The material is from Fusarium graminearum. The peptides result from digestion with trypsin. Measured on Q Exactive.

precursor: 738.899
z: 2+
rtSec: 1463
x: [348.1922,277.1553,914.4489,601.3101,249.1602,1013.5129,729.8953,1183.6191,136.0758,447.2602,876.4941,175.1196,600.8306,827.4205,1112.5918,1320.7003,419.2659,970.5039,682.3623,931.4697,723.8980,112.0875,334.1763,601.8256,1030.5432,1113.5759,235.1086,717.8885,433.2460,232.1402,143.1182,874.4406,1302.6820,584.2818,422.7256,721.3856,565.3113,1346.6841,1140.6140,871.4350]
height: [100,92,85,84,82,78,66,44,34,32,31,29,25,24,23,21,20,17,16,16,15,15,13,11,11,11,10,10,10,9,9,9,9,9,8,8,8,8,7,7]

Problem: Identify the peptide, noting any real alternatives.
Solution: LYAVVSSRPGQSGR (confidence 99%)

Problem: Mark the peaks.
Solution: R-NH3 immonium = 112.09, Y immonium = 136.08, y(1) = 175.12, y(2) = 232.14, int(YA) = 235.11, a(2) = 249.16, b(2) = 277.16, int(YAV) = 334.18, b(3) = 348.19, a(4) = 419.27, y(8)++ = 422.73, int(YAVV) = 433.25, b(4) = 447.26, y(11)++ = 565.31, y(6)-NH3 = 584.28, y(12)++ = 600.83, y(6) = 601.31, y(13)++ = 682.36, p-H2O++ = 729.90, y(8)-NH3 = 827.42, b(8) = 876.49, y(9)-NH3 = 914.45, y(9) = 931.47, y(10)-NH3 = 1013.51, y(10) = 1030.54, y(11)-NH3 = 1112.59, b(11)-H2O = 1140.61, y(12)-NH3 = 1183.62, b(13) = 1302.68, y(13)-NH3 = 1346.68

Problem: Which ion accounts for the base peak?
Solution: The annotation at m/z 348.1922 is b(3), which stands for the first 3 residues (LYA), charge 1+.

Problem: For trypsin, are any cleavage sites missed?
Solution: Zero.

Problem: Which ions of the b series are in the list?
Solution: b2, b3, b4, b8 and b13.

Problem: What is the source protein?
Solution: 40S ribosomal protein S8 (FUG_LOCUS541995, A0A2H3FSS2, Gibberella zeae), residues 173 to 186.